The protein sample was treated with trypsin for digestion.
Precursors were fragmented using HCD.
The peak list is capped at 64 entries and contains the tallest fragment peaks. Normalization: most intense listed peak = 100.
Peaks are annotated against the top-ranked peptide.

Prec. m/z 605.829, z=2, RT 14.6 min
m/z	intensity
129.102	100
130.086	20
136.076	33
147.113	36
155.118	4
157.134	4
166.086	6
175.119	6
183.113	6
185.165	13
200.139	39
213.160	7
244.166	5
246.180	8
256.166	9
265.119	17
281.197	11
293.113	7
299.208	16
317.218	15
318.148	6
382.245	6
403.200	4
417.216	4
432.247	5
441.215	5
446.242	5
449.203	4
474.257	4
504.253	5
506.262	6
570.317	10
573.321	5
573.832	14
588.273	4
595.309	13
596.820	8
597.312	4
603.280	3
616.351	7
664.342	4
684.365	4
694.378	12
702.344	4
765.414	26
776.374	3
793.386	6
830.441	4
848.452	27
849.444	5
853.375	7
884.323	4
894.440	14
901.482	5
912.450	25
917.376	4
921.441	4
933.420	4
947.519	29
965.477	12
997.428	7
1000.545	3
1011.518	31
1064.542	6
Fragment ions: 147.11 -> y1 +K | 246.18 -> y2 +V | 317.22 -> y3 +A | 432.25 -> y4 +D | 595.31 -> y5 +Y | 694.38 -> y6 +V | 765.41 -> y7 +A | 912.45 -> y8 +M[Oxidation] | 1011.52 -> y9 +V | 506.26 -> y9^2 | 200.14 -> b2 +AK | 299.21 -> b3 +V | 446.24 -> b4 +M[Oxidation] | 616.35 -> b6 +AV | 894.44 -> b8 +YD | 965.48 -> b9 +A | 1064.54 -> b10 +V | 129.10 -> y1-H2O | 130.09 -> y1-NH3 | 848.45 -> y8-CH4SO | 947.52 -> y9-CH4SO | 183.11 -> b2-NH3 | 281.20 -> b3-H2O | 382.25 -> b4-CH4SO | 830.44 -> b8-CH4SO | 901.48 -> b9-CH4SO | 1000.55 -> b10-CH4SO | 573.83 -> parent-CH4SO^2 | 596.82 -> parent-H2O^2 | 597.31 -> parent-NH3^2 | 318.15 -> int VM[Oxidation]A | 417.22 -> int VM[Oxidation]AV | 449.20 -> int AVYD | 136.08 -> immonium Y
Proposed peptides:
1. AKVM[Oxidation]AVYDAVK | very strong
Modified residues: oxidation on M4
Monoisotopic mass: 1209.6427 Da
Share of listed intensity explained: 76%
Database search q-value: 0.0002
Residues whose order the peaks leave open: A1-K2